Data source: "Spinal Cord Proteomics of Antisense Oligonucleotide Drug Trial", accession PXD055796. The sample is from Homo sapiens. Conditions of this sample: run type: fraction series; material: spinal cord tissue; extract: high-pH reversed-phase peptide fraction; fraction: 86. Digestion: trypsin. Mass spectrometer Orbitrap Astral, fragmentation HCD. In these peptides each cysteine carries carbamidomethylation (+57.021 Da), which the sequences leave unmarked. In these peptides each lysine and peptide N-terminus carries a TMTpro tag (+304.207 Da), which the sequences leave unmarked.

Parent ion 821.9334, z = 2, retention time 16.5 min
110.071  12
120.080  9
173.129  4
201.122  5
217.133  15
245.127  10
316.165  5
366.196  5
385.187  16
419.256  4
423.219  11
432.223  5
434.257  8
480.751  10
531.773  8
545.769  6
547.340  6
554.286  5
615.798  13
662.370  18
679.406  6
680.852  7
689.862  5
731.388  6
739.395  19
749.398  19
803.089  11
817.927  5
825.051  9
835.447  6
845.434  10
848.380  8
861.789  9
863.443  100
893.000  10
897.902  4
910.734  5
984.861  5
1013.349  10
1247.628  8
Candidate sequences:
  ELDSNPFASLVF - high, 85%
Modified residues: only the fixed ones
Theoretical neutral mass: 1641.8575 Da
Mass error: -3.2 ppm
Share of listed intensity explained: 53%
Bond coverage: 5 of 11
From protein: Pyridoxine-5'-phosphate oxidase (PNPO, Q9NVS9)
Location: 120-131
Neutral mass: 1641.852 Da
Cleavage: one end was not made by the enzyme
Stretches of unproven order: P6-F12
Matched peaks:
110.071  12 n/a
120.080  9 Imm-F
173.129  4 int(SL-CO)
201.122  5 int(SL)
217.133  15 int(PF-CO)
245.127  10 int(PF)
316.165  5 int(PFA)
366.196  5 n/a
385.187  16 n/a
419.256  4 n/a
423.219  11 n/a
432.223  5 n/a
434.257  8 b1
480.751  10 n/a
531.773  8 n/a
545.769  6 n/a
547.340  6 b2
554.286  5 n/a
615.798  13 n/a
662.370  18 b3
679.406  6 n/a
680.852  7 n/a
689.862  5 n/a
731.388  6 b4-H2O
739.395  19 n/a
749.398  19 b4
803.089  11 n/a
817.927  5 n/a
825.051  9 n/a
835.447  6 a5
845.434  10 b5-H2O
848.380  8 n/a
861.789  9 n/a
863.443  100 b5
893.000  10 n/a
897.902  4 n/a
910.734  5 n/a
984.861  5 n/a
1013.349  10 n/a
1247.628  8 b9-H2O